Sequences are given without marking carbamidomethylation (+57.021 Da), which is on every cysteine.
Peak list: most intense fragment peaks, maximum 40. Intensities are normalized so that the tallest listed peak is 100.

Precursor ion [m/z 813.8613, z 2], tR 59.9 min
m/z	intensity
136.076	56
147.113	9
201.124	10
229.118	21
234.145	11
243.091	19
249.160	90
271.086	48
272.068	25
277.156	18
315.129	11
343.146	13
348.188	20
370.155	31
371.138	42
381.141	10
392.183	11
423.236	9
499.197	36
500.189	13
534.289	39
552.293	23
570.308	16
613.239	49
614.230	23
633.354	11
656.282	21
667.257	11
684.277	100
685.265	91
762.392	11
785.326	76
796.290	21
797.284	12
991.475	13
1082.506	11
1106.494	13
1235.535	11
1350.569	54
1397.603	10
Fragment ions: 147.11 (y1 +K), 234.15 (y2 +S), 348.19 (y3 +N), 534.29 (y5 +SV), 633.35 (y6 +V), 762.39 (y7 +E), 991.48 (y9 +ND), 1106.49 (y10 +D), 1235.54 (y11 +E), 1350.57 (y12 +D), 277.16 (b2 +YI), 392.18 (b3 +D), 249.16 (a2), 136.08 (imm Y)
Proposed sequence: YIDEDNDEVSVNSK (99%)
Modifications: none
Formula: C67H103N17O30
Precursor mass error: +1.5 ppm
Matched intensity: 33%
Bond coverage: 10 of 13
Species: Gallus gallus
Precursor neutral mass: 1625.708 Da
Stretches of unproven order: Y1-I2, N6-D7, S10-V11

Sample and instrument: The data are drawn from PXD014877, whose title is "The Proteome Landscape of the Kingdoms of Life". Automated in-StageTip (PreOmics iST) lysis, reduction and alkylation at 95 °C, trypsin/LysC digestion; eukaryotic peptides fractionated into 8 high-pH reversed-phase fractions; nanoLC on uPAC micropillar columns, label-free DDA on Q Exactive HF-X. Sample conditions: organism: Gallus gallus; fraction: high-pH fraction 7. Digestion protease: trypsin. Which fragmentation method? HCD.